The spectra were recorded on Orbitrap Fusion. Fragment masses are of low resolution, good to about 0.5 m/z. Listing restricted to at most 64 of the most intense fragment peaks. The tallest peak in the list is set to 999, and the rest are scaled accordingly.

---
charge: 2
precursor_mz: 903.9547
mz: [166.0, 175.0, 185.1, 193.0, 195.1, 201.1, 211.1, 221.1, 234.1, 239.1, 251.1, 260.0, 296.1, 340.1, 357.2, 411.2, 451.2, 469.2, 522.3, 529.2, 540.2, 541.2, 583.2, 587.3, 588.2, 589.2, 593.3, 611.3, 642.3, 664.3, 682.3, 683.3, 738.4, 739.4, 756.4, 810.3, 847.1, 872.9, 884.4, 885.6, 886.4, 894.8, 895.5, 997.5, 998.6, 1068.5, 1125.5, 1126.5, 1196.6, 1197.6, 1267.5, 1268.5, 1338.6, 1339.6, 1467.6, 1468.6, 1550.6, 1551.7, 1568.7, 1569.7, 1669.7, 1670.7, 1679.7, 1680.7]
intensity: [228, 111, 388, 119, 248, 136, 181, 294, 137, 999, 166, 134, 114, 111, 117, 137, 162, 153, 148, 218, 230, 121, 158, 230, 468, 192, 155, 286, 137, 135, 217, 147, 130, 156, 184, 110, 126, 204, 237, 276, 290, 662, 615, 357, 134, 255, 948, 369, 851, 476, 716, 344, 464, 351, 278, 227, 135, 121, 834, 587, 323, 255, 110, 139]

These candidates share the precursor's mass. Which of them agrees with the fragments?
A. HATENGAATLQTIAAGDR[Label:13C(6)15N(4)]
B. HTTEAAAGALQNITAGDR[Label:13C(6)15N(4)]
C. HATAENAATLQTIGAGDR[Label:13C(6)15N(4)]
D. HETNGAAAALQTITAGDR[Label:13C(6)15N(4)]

B.

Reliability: 99%
Matched peaks: {"y1": 185.1, "y3": 357.2, "y5": 529.2, "y6": 642.3, "y7": 756.4, "y8": 884.4, "y9": 997.5, "y10": 1068.5, "y11": 1125.5, "y12": 1196.6, "y13": 1267.5, "y14": 1338.6, "y15": 1467.6, "y16": 1568.7, "y17": 1669.7, "b2": 239.1, "b3": 340.1, "b4": 469.2, "b5": 540.2, "b6": 611.3, "b7": 682.3, "b8": 739.4, "b9": 810.3, "y4-NH3": 411.2, "y16-H2O": 1550.6, "b2-H2O": 221.1, "b4-H2O": 451.2, "b5-H2O": 522.3, "b6-H2O": 593.3, "b7-H2O": 664.3, "a2": 211.1, "a6": 583.2, "prec-H2O++": 894.8, "y9 isotope": 998.6, "y11 isotope": 1126.5, "y12 isotope": 1197.6, "y13 isotope": 1268.5, "y14 isotope": 1339.6, "y15 isotope": 1468.6, "y16 isotope": 1569.7, "y17 isotope": 1670.7}